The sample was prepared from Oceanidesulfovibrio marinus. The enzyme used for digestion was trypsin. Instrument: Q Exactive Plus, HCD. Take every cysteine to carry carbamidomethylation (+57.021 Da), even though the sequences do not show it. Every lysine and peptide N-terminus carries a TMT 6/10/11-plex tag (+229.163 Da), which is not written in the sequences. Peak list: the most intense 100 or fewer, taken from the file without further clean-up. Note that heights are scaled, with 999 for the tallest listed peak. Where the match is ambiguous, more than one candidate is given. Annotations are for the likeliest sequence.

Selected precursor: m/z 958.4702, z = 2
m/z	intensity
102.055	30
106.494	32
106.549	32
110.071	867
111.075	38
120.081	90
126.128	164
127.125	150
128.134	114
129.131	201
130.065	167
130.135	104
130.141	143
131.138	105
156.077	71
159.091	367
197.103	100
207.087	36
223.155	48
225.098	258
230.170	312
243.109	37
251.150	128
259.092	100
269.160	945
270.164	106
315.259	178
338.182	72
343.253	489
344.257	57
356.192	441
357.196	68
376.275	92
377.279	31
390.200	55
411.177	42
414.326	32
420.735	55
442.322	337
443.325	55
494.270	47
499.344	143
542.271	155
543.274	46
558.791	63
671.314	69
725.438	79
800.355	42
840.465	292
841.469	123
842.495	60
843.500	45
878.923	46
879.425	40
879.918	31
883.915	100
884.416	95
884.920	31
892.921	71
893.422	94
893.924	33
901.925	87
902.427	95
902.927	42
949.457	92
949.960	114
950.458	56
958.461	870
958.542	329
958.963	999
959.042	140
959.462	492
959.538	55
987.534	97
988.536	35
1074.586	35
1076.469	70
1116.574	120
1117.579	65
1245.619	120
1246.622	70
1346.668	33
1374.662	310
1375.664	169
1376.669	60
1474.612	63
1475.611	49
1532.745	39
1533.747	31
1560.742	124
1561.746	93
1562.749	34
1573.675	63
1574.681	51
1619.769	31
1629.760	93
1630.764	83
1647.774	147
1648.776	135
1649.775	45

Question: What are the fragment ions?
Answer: 269.160 (y2 +HL), 356.192 (y3 +S), 542.271 (y4 +W), 671.314 (y5 +E), 800.355 (y6 +E), 1076.469 (y8 +FE), 1474.612 (y12), 1573.675 (y13 +V), 343.253 (b1 +I), 442.322 (b2 +V), 499.344 (b3 +G), 725.438 (b5 +PE), 840.465 (b6 +D), 987.534 (b7 +F), 1116.574 (b8 +E), 1245.619 (b9 +E), 1374.662 (b10 +E), 1560.742 (b11 +W), 1647.774 (b12 +S), 892.921 (b13^2 +H), 251.150 (y2-H2O), 338.182 (y3-H2O), 1629.760 (b12-H2O), 883.915 (b13-H2O^2), 315.259 (a1), 414.326 (a2), 959.538 (a7), 1346.668 (a10), 1532.745 (a11), 1619.769 (a12), 949.457 (precursor-H2O^2), 958.461 (precursor^2), 197.103 (SH-CO internal), 207.087 (SH-H2O internal), 225.098 (SH internal), 259.092 (EE internal), 411.177 (WSH internal), 102.055 (Imm-E), 110.071 (Imm-H), 120.081 (Imm-F), 159.091 (Imm-W), 230.170 (intact tag), 126.128 (tag reporter), 127.125 (tag reporter), 128.134 (tag reporter), 129.131 (tag reporter), 130.135 (tag reporter), 130.141 (tag reporter), 131.138 (tag reporter), 111.075 (Imm-H iso1), 270.164 (y2 iso1), 344.257 (b1 iso1), 357.196 (y3 iso1), 443.325 (b2 iso1), 543.274 (y4 iso1), 841.469 (b6 iso1), 884.416 (b13-H2O^2 iso1), 884.920 (b13-H2O^2 iso2), 893.422 (b13^2 iso1), 893.924 (b13^2 iso2), 949.960 (precursor-H2O^2 iso1), 950.458 (precursor-H2O^2 iso2), 958.963 (precursor^2 iso1), 959.462 (precursor^2 iso2), 988.536 (b7 iso1), 1117.579 (b8 iso1), 1246.622 (b9 iso1), 1375.664 (b10 iso1), 1376.669 (b10 iso2), 1475.611 (y12 iso1), 1533.747 (a11 iso1), 1561.746 (b11 iso1), 1562.749 (b11 iso2), 1574.681 (y13 iso1), 1630.764 (b12-H2O iso1), 1648.776 (b12 iso1), 1649.775 (b12 iso2)

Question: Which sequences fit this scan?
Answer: IVGPEDFEEEWSHL - 0.99

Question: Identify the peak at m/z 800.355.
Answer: At m/z 800.355: y6, corresponding to the last 6 residues (EEWSHL), charge 1+.

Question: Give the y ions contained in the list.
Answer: y2, y3, y4, y5, y6, y8, y12 and y13.

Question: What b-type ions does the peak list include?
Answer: b1, b2, b3, b5, b6, b7, b8, b9, b10, b11, b12 and b13.

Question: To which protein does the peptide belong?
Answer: Acetoin utilization protein (DQK91_17245, A0A6P1ZGC8), residues 208 to 221.